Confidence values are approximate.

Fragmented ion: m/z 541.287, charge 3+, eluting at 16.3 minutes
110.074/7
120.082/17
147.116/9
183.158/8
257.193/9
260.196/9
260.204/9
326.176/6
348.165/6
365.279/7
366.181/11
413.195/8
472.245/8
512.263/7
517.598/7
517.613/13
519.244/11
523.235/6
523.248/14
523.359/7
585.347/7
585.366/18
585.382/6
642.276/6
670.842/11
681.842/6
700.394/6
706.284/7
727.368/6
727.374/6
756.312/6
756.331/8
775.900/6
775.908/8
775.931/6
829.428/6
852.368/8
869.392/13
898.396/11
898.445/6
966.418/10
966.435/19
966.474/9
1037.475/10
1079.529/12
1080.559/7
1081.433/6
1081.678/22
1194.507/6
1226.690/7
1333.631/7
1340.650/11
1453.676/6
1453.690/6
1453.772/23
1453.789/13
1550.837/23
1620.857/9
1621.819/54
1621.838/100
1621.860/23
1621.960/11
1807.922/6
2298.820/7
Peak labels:
147.116 y1 +K
260.196 y2 +I
585.366 y5 +PVE
700.394 y6 +D
1079.529 y9 +HQN
1340.650 y11 +NF
670.842 y11(2+)
1453.772 y12 +I
727.374 y12(2+)
1550.837 y13 +P
775.900 y13(2+)
517.613 y13(3+)
1037.475 b9
519.244 b9(2+)
681.842 b12(2+) +PVE
1621.838 precursor
326.176 PVE internal
413.195 FHQ internal
512.263 INFH internal
110.074 imm. H
120.082 imm. F
Plausible peptides:
- APINFHQNDPVEIK (confidence 0.99)
Modifications: none
Molecular formula: C73H112N20O22
Monoisotopic mass: 1620.8260 Da
Share of listed intensity explained: 43%

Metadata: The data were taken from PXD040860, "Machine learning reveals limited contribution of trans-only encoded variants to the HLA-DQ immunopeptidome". Organism: Homo sapiens. Sample details: run type: fraction series; strain: IHW09063; material: HLA-homozygous B lymphoblastoid cells; medium: RPMI with 15% fetal bovine serum and sodium pyruvate; extract: HLA-DQ-bound peptides (SPVL3 antibody affinity eluate); fraction: RP-HPLC fraction 19. There was no protease digestion in this experiment. The spectra were recorded on TripleTOF 5600.